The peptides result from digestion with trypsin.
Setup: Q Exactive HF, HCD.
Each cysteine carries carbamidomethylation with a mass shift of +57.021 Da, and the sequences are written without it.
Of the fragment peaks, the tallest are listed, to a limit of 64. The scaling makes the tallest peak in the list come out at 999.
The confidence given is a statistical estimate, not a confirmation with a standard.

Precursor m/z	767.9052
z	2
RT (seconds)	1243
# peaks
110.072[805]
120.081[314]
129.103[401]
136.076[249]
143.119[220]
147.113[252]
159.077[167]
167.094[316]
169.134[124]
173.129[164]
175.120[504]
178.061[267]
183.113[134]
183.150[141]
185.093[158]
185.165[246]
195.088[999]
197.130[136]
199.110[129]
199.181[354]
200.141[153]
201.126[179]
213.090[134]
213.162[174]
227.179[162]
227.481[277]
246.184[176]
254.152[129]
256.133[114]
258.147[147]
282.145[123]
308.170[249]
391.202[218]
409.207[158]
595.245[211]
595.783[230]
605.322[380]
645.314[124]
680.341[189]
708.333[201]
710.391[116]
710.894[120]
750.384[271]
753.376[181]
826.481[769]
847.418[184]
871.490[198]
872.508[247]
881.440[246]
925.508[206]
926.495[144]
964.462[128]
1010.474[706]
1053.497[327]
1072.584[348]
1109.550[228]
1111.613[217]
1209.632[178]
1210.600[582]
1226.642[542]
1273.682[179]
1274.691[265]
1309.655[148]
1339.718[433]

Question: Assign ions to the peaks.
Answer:
  147.113 y1+
  246.184 y2+
  925.508 y8+
  1072.584 y9+
  1209.632 y10+
  605.322 y10++
  710.391 y12++
  213.090 b2+
  1053.497 b9+
  595.783 b10++
  645.314 b11++
  129.103 y1-H2O+
  185.093 a2+
  110.072 H immonium
  120.081 F immonium
  710.894 y12++ isotope

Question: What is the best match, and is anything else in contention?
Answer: DPLHFTDLNHVVK [99%]